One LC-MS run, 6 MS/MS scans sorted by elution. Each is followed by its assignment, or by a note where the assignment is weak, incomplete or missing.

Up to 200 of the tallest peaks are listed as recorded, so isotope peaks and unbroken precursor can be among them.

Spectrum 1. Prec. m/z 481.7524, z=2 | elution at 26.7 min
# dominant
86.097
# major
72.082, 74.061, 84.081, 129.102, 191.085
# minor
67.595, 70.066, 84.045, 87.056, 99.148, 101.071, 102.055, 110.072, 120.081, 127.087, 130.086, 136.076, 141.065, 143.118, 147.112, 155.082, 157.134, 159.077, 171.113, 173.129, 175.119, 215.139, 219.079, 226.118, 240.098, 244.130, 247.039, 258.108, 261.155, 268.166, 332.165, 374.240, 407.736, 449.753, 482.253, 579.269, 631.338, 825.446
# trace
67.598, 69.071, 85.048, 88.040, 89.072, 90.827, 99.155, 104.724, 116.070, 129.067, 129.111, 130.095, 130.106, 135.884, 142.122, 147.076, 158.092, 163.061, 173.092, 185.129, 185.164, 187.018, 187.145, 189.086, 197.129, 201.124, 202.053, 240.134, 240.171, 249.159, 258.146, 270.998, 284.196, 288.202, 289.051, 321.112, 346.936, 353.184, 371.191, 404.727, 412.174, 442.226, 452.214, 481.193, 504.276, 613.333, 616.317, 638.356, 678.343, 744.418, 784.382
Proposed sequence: M[Oxidation]AIEQINK (98%)
Formula: C40H71N11O14S; Precursor error: -0.0 ppm; Neutral mass: 961.490 Da
Annotated peaks: 147.112 y1, 261.155 y2, 374.240 y3, 631.338 y5, 744.418 y6, 219.079 b2, 332.165 b3, 129.102 y1-H2O, 130.086 y1-NH3, 244.130 y2-NH3, 613.333 y5-H2O, 155.082 b2-CH4SO, 268.166 b3-CH4SO, 191.085 a2, 449.753 parent-CH4SO++, 353.184 int(IEQ-H2O), 371.191 int(IEQ), 442.226 int(AIEQ), 84.045 immonium E-H2O, 84.081 immonium K-NH3, 86.097 immonium L/I, 87.056 immonium N, 101.071 immonium Q, 102.055 immonium E, 85.048 immonium E-H2O isotope

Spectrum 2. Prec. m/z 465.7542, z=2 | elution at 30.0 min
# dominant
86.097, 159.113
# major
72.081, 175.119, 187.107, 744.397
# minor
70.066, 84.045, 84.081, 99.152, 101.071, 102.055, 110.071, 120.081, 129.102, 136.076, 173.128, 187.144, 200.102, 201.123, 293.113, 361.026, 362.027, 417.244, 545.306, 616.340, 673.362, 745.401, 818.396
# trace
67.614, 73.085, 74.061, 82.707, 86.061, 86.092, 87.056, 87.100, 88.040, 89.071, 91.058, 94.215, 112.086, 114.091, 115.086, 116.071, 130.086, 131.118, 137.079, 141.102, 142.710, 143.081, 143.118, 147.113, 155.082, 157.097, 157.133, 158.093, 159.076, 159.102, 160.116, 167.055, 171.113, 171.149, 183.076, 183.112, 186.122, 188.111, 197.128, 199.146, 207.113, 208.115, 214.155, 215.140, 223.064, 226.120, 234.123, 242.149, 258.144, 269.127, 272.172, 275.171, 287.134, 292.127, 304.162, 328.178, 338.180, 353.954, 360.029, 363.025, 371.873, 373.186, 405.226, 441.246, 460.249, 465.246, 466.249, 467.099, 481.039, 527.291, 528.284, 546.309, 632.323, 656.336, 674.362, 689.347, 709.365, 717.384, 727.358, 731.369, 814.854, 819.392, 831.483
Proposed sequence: SVAQQLER (99%)
Formula: C38H67N13O14; Precursor error: +0.9 ppm; Neutral mass: 929.494 Da
Annotated peaks: 175.119 y1, 304.162 y2, 417.244 y3, 545.306 y4, 673.362 y5, 744.397 y6, 187.107 b2, 258.144 b3, 158.093 y1-NH3, 287.134 y2-NH3, 527.291 y4-H2O, 656.336 y5-NH3, 328.178 y5-H2O++, 159.113 a2, 143.118 int(VA-CO), 171.113 int(VA), 200.102 int(AQ), 214.155 int(QL-CO), 242.149 int(QL), 441.246 int(AQQL), 72.081 immonium V, 84.045 immonium E-H2O, 86.097 immonium L/I, 101.071 immonium Q, 102.055 immonium E, 112.086 immonium R-NH3, 73.085 immonium V isotope, 87.100 immonium L/I isotope, 160.116 a2 isotope, 188.111 b2 isotope, 546.309 y4 isotope, 674.362 y5 isotope, 745.401 y6 isotope

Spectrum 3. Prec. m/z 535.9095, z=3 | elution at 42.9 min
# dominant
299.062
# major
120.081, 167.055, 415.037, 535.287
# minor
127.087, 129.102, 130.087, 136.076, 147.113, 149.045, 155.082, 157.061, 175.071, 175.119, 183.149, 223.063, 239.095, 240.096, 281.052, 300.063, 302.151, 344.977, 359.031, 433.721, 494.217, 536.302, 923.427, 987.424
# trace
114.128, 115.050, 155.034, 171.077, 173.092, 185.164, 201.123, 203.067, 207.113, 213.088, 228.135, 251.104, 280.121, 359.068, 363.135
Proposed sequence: SDFGPLPDQSM[Oxidation]HEK selected as M+2 (45%); or SDFGPLP[Oxidation]DQSMHEK selected as M+2 (10%)
The doubt is over which residue is modified.
Neutral mass: 1604.707 Da (M+2 peak)
Annotated peaks under the best match: 147.113 y1, 207.113 y3++, 987.424 y8, 494.217 y8++, 203.067 b2, 129.102 y1-H2O, 130.087 y1-NH3, 923.427 y8-CH4SO, 175.071 a2, 120.081 immonium F

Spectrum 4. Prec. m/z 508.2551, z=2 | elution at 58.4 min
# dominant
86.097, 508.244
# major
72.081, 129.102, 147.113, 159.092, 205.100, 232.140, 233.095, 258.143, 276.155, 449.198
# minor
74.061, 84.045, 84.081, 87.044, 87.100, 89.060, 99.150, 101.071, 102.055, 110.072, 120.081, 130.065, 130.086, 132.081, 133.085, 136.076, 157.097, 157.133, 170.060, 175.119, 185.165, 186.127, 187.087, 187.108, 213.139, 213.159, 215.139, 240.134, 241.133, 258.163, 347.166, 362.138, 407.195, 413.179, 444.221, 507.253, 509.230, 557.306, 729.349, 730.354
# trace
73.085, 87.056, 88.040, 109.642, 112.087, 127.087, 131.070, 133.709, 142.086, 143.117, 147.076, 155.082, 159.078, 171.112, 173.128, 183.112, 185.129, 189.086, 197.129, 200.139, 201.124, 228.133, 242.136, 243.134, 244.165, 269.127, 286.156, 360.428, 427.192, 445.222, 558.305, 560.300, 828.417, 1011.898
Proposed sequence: ERGEVPDGR selected as M+1 (98%)
Formula: C40H67N15O16; Neutral mass: 1014.496 Da (M+1 peak)
Annotated peaks: 175.119 y1, 232.140 y2, 347.166 y3, 444.221 y4, 729.349 y7, 286.156 b2, 427.192 y4-NH3, 269.127 b2-NH3, 102.055 a1, 72.081 immonium V, 84.045 immonium E-H2O, 88.040 immonium D, 112.087 immonium R-NH3, 73.085 immonium V isotope, 445.222 y4 isotope, 730.354 y7 isotope

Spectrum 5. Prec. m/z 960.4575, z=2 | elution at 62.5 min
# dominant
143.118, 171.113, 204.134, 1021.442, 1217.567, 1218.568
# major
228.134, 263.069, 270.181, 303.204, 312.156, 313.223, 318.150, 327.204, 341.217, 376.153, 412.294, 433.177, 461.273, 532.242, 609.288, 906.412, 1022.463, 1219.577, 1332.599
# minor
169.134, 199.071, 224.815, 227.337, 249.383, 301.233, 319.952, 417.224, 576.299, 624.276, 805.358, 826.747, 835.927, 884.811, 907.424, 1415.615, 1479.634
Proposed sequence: VAVGIM[Oxidation]DPVDTNDSSPTGK selected as M+1 (99%)
Formula: C79H131N21O32S; Neutral mass: 1918.900 Da (M+1 peak)
Annotated peaks: 204.134 y2, 576.299 y6, 805.358 y8, 906.412 y9, 1021.442 y10, 1217.567 y12, 609.288 y12++, 1332.599 y13, 1479.634 y14, 171.113 b2, 270.181 b3, 327.204 b4, 143.118 a2, 228.134 int(AVG), 263.069 int(M[Oxidation]D), 312.156 int(DPV), 318.150 int(GIM[Oxidation]), 341.217 int(AVGI), 376.153 int(IM[Oxidation]D), 433.177 int(GIM[Oxidation]D), 1218.568 y12 isotope, 1219.577 y12 2nd isotope

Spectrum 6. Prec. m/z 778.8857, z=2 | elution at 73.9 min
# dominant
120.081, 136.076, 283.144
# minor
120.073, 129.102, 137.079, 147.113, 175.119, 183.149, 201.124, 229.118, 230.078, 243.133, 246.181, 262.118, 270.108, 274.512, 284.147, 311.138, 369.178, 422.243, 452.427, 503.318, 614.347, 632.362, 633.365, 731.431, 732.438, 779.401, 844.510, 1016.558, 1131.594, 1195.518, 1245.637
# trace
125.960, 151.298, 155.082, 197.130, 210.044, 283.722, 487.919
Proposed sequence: YFNDGDLVEGTVVK selected as M+1 (99%)
Formula: C70H106N16O24; Neutral mass: 1555.757 Da (M+1 peak)
Annotated peaks: 147.113 y1, 246.181 y2, 503.318 y5, 632.362 y6, 731.431 y7, 844.510 y8, 1016.558 y10, 1131.594 y11, 1245.637 y12, 311.138 b2, 129.102 y1-H2O, 614.347 y6-H2O, 283.144 a2, 201.124 int(TV), 229.118 int(DL), 230.078 int(ND), 262.118 int(FN), 120.081 immonium F, 136.076 immonium Y, 137.079 immonium Y isotope, 284.147 a2 isotope, 633.365 y6 isotope, 732.438 y7 isotope

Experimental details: 10 mg bone powder drilled with a diamond-tipped drill, digested in 96-well plates, C18 plate peptide cleanup; analysed by MALDI-FTICR (solarix XR 9.4 T) and nanoLC Orbitrap Q Exactive Plus. The digest was prepared with trypsin. Fragmentation mode: HCD.